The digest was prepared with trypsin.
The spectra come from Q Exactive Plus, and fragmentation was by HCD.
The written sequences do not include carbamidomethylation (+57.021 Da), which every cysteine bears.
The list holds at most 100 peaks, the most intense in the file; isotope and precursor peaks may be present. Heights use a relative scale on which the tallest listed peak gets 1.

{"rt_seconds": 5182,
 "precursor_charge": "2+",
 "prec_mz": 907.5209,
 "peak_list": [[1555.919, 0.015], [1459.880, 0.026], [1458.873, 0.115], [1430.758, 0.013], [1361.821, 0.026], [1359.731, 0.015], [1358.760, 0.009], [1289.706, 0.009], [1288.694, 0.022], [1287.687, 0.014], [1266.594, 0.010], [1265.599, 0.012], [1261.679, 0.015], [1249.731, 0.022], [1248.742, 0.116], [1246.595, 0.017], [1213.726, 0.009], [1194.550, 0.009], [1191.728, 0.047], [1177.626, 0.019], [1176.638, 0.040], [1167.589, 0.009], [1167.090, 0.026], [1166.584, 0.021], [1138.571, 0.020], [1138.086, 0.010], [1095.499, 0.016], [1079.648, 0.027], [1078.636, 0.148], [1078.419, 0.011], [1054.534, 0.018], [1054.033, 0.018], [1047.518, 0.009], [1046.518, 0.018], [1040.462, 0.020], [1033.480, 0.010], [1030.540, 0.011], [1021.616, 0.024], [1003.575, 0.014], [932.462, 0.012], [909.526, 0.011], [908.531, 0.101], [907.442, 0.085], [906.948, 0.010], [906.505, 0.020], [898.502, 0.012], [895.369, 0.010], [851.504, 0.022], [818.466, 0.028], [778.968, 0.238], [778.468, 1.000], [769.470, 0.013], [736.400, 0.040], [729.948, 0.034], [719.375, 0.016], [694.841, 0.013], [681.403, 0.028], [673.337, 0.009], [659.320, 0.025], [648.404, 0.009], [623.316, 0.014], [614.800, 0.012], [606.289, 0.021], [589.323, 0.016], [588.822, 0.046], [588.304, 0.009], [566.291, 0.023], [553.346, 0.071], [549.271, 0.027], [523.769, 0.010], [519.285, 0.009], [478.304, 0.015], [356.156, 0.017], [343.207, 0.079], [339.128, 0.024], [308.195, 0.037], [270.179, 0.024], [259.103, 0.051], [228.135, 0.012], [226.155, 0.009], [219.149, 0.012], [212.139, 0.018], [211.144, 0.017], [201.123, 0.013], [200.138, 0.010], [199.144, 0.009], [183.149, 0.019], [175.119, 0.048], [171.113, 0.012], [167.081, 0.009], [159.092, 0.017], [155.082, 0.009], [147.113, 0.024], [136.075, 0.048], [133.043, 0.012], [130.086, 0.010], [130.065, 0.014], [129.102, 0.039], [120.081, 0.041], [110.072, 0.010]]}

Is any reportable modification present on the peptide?
Negative.

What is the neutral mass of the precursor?
Using (m/z − 1.00728) × 2, the mass is 1813.027 Da.

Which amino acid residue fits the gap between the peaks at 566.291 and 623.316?
The separation is 57.025, consistent with glycine (G) at residue mass 57.021.

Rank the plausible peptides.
{"SGNPPLGLGLGGLQPLPAR": "99%"}

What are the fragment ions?
171.113	int LG
175.119	y1
183.149	int PL-28
211.144	int PL
228.135	int GLG
259.103	b3
308.195	int PPL
339.128	b4-17
343.207	y3
356.156	b4
478.304	int PPLGL
549.271	b6-17
553.346	y5
566.291	b6
606.289	b7-17
623.316	b7
681.403	y6
719.375	b8-17
729.948	y15^2+
736.400	b8
778.468	y16^2+
778.968	y16^2+ isotope
851.504	y8
898.502	precursor-18^2+
1021.616	y10
1078.636	y11
1079.648	y11 isotope
1191.728	y12
1248.742	y13
1261.679	b14
1358.760	b15
1361.821	y14
1458.873	y15
1459.880	y15 isotope
1555.919	y16

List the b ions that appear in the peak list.
b3, b4, b6, b7, b8, b14 and b15.